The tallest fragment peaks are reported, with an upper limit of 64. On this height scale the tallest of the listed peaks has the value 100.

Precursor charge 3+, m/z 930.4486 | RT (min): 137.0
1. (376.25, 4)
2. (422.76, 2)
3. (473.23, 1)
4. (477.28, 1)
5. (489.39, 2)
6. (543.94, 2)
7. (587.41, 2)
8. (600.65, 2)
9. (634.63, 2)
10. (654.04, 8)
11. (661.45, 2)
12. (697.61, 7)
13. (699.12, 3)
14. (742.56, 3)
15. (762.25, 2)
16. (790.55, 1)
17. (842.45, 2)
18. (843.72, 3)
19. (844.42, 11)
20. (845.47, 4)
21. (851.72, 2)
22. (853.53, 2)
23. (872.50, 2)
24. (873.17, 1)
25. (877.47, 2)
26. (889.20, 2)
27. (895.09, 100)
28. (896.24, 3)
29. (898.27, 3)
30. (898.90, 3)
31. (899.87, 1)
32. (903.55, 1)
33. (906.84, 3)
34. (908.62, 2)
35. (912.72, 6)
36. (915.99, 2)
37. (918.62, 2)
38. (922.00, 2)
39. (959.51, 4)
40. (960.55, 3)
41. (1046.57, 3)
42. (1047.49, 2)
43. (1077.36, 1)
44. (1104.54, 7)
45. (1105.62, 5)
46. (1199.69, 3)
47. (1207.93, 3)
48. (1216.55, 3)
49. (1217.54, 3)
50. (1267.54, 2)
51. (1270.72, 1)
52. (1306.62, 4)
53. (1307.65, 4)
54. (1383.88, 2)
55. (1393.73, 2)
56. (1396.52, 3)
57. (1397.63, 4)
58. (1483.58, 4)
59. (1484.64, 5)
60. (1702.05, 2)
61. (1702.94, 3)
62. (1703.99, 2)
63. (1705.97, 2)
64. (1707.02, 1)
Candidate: [TMT6plex]-PMPM[Oxidation]DTSVYESPYSDPEELK[TMT6plex] (toss-up, 55%); or [TMT6plex]-PM[Oxidation]PMDTSVYESPYSDPEELK[TMT6plex] (toss-up, 45%)
Localization is not certain.
Species: Homo sapiens
Annotated peaks for the leading candidate:
1. (376.25, 4) y1
2. (422.76, 2) y5^2
3. (473.23, 1) none
4. (477.28, 1) none
5. (489.39, 2) none
6. (543.94, 2) none
7. (587.41, 2) none
8. (600.65, 2) none
9. (634.63, 2) none
10. (654.04, 8) y9^2
11. (661.45, 2) none
12. (697.61, 7) y10^2
13. (699.12, 3) none
14. (742.56, 3) b11^2
15. (762.25, 2) none
16. (790.55, 1) none
17. (842.45, 2) none
18. (843.72, 3) none
19. (844.42, 11) y5
20. (845.47, 4) y5 13C
21. (851.72, 2) none
22. (853.53, 2) none
23. (872.50, 2) none
24. (873.17, 1) none
25. (877.47, 2) none
26. (889.20, 2) none
27. (895.09, 100) none
28. (896.24, 3) none
29. (898.27, 3) none
30. (898.90, 3) none
31. (899.87, 1) none
32. (903.55, 1) none
33. (906.84, 3) b14-H2O^2
34. (908.62, 2) none
35. (912.72, 6) none
36. (915.99, 2) none
37. (918.62, 2) none
38. (922.00, 2) none
39. (959.51, 4) y6
40. (960.55, 3) y6 13C
41. (1046.57, 3) y7
42. (1047.49, 2) y7 13C
43. (1077.36, 1) none
44. (1104.54, 7) b8
45. (1105.62, 5) b8 13C
46. (1199.69, 3) none
47. (1207.93, 3) none
48. (1216.55, 3) none
49. (1217.54, 3) none
50. (1267.54, 2) b9
51. (1270.72, 1) none
52. (1306.62, 4) y9
53. (1307.65, 4) y9 13C
54. (1383.88, 2) none
55. (1393.73, 2) y10
56. (1396.52, 3) b10
57. (1397.63, 4) none
58. (1483.58, 4) b11
59. (1484.64, 5) none
60. (1702.05, 2) none
61. (1702.94, 3) none
62. (1703.99, 2) none
63. (1705.97, 2) none
64. (1707.02, 1) none

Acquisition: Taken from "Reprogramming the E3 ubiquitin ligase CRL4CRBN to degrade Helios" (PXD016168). Sample source (organism): Homo sapiens. Sample conditions: run type: fraction series; strain: Jurkat; material: cells; health: T-cell acute lymphoblastic leukemia cell line; time: 4 hours; tmt channels: vehicle (DMSO) x3, ALV1 1 µM, ALV2 1 µM; fraction: 5. Digestion of the proteins employed trypsin. Fragmentation: CID; instrument: Orbitrap Fusion Lumos. Expect fragment mass errors of up to 0.5 m/z.